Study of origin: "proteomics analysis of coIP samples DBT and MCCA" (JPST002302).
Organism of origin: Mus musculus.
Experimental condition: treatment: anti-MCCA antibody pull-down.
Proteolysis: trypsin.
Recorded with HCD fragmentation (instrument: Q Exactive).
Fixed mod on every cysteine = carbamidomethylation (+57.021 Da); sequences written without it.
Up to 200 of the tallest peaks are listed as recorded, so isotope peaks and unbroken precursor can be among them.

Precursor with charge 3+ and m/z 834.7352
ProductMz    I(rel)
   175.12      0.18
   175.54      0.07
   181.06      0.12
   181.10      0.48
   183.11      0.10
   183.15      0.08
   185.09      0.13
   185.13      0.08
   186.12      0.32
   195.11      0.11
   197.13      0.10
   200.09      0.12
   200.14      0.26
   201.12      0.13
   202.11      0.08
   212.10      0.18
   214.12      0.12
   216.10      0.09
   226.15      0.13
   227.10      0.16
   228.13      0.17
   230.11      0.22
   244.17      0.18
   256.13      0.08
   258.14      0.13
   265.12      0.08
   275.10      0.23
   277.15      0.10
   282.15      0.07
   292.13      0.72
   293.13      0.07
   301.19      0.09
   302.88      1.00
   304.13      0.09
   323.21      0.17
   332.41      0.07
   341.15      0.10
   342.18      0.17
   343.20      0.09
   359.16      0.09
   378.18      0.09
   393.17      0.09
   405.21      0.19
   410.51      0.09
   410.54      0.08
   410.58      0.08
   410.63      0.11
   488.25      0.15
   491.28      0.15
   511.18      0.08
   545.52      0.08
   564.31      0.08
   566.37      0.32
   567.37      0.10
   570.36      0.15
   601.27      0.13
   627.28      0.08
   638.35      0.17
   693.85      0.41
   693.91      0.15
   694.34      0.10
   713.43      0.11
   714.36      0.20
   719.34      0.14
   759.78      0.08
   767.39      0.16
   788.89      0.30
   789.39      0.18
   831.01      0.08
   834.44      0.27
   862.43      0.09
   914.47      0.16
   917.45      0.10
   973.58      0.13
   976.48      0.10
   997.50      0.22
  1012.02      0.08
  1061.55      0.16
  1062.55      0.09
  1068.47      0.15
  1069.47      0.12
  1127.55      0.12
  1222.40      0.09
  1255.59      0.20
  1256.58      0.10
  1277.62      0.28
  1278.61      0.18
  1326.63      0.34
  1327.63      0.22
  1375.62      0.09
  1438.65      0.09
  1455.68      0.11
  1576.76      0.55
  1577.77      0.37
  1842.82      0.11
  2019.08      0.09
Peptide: YQLYTGAEPTTSEFTVLM[Oxidation]H[Oxidation]GPK, probability 0.90
Elemental formula: C112H168N26O37S
Theoretical neutral mass: 2501.1784 Da
Explained intensity: 31%
Cleavages seen: 10 of 21
Protein's organism: Mus musculus
Ions assigned: 212.10 internal TGA-H2O, 226.15 y2-H2O, 230.11 internal TGA, 244.17 y2, 275.10 b2-NH3, 292.13 b2, 293.13 b2 isotope, 301.19 y3, 359.16 internal TGAE, 393.17 internal YTGA, 405.21 b3, 601.27 y5, 714.36 y6, 788.89 y14++, 789.39 y14++ isotope, 914.47 y8, 1061.55 y9, 1062.55 y9 isotope, 1277.62 y11, 1278.61 y11 isotope, 1576.76 y14, 1577.77 y14 isotope